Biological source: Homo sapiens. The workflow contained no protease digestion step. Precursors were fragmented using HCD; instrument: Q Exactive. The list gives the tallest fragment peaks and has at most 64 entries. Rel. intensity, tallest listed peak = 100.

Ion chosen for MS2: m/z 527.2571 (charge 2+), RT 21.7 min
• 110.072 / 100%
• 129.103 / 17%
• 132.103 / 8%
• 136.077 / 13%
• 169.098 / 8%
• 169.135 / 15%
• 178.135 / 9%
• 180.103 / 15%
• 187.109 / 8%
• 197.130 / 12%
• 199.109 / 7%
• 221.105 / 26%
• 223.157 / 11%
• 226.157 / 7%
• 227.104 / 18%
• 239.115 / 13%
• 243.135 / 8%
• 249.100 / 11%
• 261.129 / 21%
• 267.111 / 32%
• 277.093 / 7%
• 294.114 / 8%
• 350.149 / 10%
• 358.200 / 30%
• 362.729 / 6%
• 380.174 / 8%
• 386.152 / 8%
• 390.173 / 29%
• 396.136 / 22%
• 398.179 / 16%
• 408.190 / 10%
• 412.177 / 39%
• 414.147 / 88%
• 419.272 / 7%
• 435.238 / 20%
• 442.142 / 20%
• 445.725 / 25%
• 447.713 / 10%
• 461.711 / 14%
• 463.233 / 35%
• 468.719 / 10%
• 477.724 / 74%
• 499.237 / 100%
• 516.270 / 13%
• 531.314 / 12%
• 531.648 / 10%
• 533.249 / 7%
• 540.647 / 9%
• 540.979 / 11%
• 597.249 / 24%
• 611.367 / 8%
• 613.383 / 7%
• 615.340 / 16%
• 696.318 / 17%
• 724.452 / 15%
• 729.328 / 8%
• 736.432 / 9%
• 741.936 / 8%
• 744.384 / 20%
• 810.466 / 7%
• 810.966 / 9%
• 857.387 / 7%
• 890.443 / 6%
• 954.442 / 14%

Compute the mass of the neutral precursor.
With 1.00728 as the proton mass, (m/z − 1.00728) × 2 = 1052.500 Da.

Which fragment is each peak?
* 110.072 = imm H
* 132.103 = y1+
* 169.135 = a2+
* 197.130 = b2+
* 243.135 = y2-H2O+
* 358.200 = y3+
* 445.725 = y8-CH4SO++
* 461.711 = b8++
* 468.719 = y8-H2O++
* 477.724 = y8++
* 597.249 = int. PQSHM[Oxidation]
* 696.318 = b6+
* 729.328 = y6+
* 857.387 = y7+
* 890.443 = y8-CH4SO+
* 954.442 = y8+

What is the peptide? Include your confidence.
{"VPQSHM[Oxidation]PEI": "98%"}

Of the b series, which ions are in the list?
b2, b6 and b8.

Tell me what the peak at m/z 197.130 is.
The annotation at m/z 197.130 is b2+, which stands for the first 2 residues (VP), charge 1+.